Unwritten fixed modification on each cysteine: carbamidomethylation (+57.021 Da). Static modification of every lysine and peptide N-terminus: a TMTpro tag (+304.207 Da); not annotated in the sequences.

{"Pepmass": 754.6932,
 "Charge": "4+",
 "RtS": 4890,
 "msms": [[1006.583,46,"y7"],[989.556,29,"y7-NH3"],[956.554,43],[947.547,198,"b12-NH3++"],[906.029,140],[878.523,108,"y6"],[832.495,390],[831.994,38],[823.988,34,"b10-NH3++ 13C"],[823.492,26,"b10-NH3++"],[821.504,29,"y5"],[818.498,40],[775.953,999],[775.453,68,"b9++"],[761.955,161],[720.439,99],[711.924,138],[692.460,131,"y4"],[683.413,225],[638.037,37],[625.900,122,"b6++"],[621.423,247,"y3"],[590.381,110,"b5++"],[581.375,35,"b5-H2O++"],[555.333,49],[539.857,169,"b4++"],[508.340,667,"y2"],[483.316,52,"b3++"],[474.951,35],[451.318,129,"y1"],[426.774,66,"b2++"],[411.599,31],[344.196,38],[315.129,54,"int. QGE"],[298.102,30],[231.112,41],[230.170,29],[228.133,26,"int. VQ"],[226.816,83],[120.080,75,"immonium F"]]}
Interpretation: KDLLTANGQIFTVQGEAIGK
Reliability: confident, 99%
Mods: only the fixed ones
Molecular formula: C117[13C]21H230N28[15N]6O39
Precursor mass error: -4.9 ppm
Bonds covered: 13 of 19
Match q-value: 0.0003
From protein: Malate dehydrogenase (mdh, P61973)
Position in protein: 101-120
Species: Bdellovibrio bacteriovorus
Measured neutral mass: 3014.744 Da

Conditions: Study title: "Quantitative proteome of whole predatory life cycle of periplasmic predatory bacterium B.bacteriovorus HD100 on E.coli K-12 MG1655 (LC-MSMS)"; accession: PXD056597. Sampled organism(s): Bdellovibrio bacteriovorus HD100. Sample details: strain: HD100 and K-12 MG1655; material: cell pellet; genotype: wild type; medium: Ca/HEPES buffer. Proteolysis was carried out with trypsin. Which instrument? Orbitrap Fusion Lumos.